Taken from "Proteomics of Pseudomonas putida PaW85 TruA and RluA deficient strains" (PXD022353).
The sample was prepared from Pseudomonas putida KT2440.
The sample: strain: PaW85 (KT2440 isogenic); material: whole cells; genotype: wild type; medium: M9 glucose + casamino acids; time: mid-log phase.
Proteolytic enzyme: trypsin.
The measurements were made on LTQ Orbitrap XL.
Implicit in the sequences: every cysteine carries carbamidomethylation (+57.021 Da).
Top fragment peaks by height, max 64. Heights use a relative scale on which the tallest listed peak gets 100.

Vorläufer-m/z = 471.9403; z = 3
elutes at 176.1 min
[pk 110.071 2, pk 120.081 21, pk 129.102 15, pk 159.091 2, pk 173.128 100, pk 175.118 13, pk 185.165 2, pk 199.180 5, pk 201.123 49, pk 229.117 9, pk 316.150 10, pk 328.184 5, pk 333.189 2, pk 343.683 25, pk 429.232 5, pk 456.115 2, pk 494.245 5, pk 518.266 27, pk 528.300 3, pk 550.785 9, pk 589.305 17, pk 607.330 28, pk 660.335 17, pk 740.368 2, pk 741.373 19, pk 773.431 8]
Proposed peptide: SLDIVILAAGQGTR (prob. 0.99)
Explained intensity: 65% | Bond coverage: 10 of 13 | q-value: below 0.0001 | Protein match: Bifunctional protein GlmU (glmU, Q88BX6) | Protein positions: 2-15
Fragment ions: 175.118 -> y1 +R; 333.189 -> y3 +GT; 518.266 -> y5 +GQ; 589.305 -> y6 +A; 660.335 -> y7 +A; 773.431 -> y8 +L; 201.123 -> b2 +SL; 316.150 -> b3 +D; 429.232 -> b4 +I; 528.300 -> b5 +V; 173.128 -> a2; 229.117 -> internal LD; 328.184 -> internal DIV